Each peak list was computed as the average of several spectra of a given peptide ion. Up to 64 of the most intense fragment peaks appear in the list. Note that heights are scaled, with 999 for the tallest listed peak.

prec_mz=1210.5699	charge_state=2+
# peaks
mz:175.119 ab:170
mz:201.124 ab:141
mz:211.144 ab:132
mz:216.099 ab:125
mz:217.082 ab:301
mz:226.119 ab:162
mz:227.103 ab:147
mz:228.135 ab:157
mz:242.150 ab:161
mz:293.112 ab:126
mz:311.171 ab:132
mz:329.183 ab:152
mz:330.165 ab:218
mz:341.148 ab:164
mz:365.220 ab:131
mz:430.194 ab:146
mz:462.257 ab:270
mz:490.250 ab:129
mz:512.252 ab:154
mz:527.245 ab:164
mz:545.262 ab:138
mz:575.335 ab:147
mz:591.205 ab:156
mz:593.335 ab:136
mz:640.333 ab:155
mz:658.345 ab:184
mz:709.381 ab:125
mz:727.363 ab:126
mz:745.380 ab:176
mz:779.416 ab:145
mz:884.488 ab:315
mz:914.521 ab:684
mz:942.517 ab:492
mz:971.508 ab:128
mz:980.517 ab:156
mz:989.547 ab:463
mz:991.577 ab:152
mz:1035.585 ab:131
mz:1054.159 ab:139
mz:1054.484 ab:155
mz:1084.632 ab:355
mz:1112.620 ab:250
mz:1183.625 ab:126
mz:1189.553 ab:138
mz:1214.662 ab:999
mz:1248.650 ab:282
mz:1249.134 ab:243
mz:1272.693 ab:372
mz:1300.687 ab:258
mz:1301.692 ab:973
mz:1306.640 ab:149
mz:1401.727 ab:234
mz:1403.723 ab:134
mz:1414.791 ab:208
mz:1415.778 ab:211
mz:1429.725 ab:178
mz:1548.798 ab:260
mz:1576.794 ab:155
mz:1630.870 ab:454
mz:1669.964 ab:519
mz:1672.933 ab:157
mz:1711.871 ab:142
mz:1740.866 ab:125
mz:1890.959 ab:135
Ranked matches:
1) VSGGSY[Nitrosyl]EYFEGMGLPELISEVK 0.90
Modified residues: nitrosylation on Y6; Molecular formula: C108H162N24O37S; Matched intensity: 18%; Source protein: Dipeptide-binding protein (dppA, P23847); Position in protein: 135-156; Species: Escherichia coli
Peak identities: b3-H2O at 226.12, y4 at 462.26, y5 at 575.34, y8 at 914.52, y10 at 1084.63, y12 at 1272.69, y13 at 1401.73, y14 at 1548.80, y15 at 1711.87

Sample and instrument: Source species: Escherichia coli. Precursor fragmentation: HCD.